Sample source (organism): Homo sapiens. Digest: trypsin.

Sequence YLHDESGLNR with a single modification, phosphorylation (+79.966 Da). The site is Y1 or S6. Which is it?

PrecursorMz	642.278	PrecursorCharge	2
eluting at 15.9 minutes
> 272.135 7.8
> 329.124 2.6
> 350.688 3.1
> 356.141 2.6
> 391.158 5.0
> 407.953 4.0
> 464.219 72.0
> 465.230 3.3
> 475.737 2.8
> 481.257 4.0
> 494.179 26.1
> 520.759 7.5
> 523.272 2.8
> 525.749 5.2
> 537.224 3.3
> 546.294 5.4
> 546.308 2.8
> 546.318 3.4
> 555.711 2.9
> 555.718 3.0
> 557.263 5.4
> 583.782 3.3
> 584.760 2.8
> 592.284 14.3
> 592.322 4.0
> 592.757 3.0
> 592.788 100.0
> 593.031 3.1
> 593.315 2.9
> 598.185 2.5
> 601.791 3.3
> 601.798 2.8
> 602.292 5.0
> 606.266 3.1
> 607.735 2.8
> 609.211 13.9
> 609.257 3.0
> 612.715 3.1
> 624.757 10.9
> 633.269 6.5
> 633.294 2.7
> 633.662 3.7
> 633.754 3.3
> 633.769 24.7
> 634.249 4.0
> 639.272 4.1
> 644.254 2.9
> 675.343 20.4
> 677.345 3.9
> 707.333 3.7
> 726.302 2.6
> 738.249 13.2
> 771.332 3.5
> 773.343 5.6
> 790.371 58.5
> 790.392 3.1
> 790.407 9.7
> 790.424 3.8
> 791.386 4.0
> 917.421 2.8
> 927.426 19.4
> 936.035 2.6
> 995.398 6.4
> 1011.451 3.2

Looking at y8++ at 464.219, b3 at 494.179 and y7 at 790.371, the match is with Y1, not with S6. Y[+79.9663]LHDESGLNR, with Y1 as the site.

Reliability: 99%
Peaks accounted for:
546.294,y5
675.343,y6
790.371,y7
927.426,y8
464.219,y8++
520.759,y9++
494.179,b3
609.211,b4
738.249,b5
995.398,b8
272.135,y2-NH3
773.343,y7-NH3
329.124,a2
633.269,precursor-H2O++
633.754,precursor-NH3++